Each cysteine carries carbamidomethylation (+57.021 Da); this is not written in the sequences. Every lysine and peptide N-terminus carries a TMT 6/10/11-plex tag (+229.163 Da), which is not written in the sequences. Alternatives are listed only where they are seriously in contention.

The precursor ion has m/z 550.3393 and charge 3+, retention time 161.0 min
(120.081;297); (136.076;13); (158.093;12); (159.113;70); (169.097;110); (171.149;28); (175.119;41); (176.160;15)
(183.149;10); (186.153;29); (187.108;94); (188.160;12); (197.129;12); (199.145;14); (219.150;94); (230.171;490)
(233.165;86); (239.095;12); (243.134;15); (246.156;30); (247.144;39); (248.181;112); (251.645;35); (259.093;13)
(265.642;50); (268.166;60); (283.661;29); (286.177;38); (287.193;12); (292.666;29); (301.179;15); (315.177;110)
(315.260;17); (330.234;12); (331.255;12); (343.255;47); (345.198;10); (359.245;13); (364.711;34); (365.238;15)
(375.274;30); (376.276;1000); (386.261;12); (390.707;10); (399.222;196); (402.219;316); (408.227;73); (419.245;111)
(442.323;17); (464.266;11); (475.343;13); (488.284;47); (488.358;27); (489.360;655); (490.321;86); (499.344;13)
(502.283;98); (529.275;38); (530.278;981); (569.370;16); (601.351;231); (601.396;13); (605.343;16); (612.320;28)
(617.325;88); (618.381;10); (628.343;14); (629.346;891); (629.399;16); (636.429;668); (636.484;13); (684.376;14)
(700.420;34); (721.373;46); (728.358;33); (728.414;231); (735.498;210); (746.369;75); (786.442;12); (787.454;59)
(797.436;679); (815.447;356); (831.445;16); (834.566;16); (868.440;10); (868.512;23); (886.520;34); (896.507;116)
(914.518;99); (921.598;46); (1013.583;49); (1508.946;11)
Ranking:
1. GDQVVSVVFIK 99%
Chemical formula: C71[13C]8H131N15[15N]2O20
Theoretical neutral mass: 1647.9965 Da
Precursor mass error: -0.3 ppm
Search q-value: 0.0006
From protein: Basement membrane-specific heparan sulfate proteoglycan core protein (HSPG2, P98160)
Location: 128-138
Protein's organism: Homo sapiens
Precursor neutral mass: 1647.996 Da
Cleavage: one end was not made by the enzyme
Order taken from the database: none
Assigned peaks:
imm F	120.081
internal VS-CO	159.113
internal VS-H2O	169.097
internal VV-CO	171.149
internal VS	187.108
internal VV	199.145
internal VF-CO	219.150
cleaved tag	230.171
internal VF	247.144
internal VVS-H2O	268.166
internal VVS	286.177
b1	287.193
y1	376.276
b2	402.219
y2	489.360
a3	502.283
b3	530.278
a4	601.351
b4-NH3	612.320
b4	629.346
y3	636.429
a5	700.420
b5	728.414
y4	735.498
a6	787.454
b6-H2O	797.436
b6	815.447
y5	834.566
a7	886.520
b7-H2O	896.507
b7	914.518
y6	921.598
b8	1013.583

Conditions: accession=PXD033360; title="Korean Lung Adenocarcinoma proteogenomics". Sampled organism(s): Homo sapiens. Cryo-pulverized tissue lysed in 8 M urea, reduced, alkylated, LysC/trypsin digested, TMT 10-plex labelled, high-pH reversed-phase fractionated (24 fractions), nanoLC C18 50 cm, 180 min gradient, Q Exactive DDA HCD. The proteins were cleaved with trypsin. Setup: Q Exactive, HCD.